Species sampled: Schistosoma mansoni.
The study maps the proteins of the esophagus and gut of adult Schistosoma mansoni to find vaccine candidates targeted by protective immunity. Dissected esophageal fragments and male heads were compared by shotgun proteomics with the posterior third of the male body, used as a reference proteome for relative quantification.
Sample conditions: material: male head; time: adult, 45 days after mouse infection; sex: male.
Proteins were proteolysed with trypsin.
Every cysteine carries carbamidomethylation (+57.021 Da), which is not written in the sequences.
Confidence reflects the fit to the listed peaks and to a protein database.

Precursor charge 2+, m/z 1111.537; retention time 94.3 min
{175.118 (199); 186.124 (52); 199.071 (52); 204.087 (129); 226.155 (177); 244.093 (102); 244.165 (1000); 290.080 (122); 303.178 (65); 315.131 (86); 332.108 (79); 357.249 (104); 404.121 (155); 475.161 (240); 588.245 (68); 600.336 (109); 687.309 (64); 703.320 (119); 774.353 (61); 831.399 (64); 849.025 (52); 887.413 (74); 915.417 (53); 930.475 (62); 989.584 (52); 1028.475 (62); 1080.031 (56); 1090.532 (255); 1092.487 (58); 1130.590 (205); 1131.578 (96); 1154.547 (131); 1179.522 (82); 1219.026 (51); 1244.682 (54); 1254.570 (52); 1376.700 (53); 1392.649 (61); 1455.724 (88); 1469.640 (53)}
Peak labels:
y2 +PK	244.165
y3 +L	357.249
y7	831.399
y8 +V	930.475
y10 +SL	1130.590
b7	703.320
b10 +M[Oxidation]EI	1092.487
b11 +S	1179.522
y2-18	226.155
int ENA	315.131
int SDE	332.108
int CEN	404.121
int CENA	475.161
ID: VSDESGKM[Oxidation]EISLVCENALPK (0.90)
Formula: C92H156N24O35S2; Backbone bonds with an ion: 7 of 19; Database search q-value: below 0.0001